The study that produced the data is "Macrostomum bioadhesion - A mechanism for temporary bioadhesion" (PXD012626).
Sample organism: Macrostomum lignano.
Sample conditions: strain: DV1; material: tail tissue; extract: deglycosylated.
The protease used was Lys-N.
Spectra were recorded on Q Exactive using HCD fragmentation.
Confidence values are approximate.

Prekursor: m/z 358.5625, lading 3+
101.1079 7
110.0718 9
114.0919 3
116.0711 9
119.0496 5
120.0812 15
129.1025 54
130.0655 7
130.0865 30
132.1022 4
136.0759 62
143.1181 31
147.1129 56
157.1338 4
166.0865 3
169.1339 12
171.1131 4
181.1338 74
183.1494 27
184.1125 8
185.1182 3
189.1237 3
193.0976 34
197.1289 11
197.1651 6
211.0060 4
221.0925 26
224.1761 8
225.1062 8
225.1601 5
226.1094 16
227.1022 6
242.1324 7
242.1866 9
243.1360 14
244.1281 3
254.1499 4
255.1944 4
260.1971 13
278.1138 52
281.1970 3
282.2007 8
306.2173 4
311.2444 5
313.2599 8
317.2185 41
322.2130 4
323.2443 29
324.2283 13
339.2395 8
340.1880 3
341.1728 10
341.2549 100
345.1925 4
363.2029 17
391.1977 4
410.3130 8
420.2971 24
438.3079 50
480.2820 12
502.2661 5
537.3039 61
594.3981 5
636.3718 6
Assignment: KLVPVGYGIK
Match probability: 99%
Modified residues: none; Calculated mass: 1072.6645 Da; Bond coverage: 8 of 9; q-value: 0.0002; Observed mass: 1072.666 Da; Residues whose order the peaks leave open: K1-L2
Interpreted peaks: 101.11 a1 | 129.10 y1-18 | 130.09 y1-17 | 136.08 immonium Y | 143.12 int. GI-28 | 147.11 y1 | 169.13 int. VP-28 | 171.11 int. GI | 193.10 int. GY-28 | 197.13 int. VP | 221.09 int. GY | 224.18 b2-18 | 225.16 b2-17 | 242.19 b2 | 254.15 int. PVG | 260.20 y2 | 278.11 int. GYG | 313.26 a3 | 317.22 y3 | 323.24 b3-18 | 324.23 b3-17 | 341.25 b3 | 391.20 int. GYGI | 410.31 a4 | 420.30 b4-18 | 438.31 b4 | 480.28 y4 | 537.30 y5 | 594.40 b6 | 636.37 y6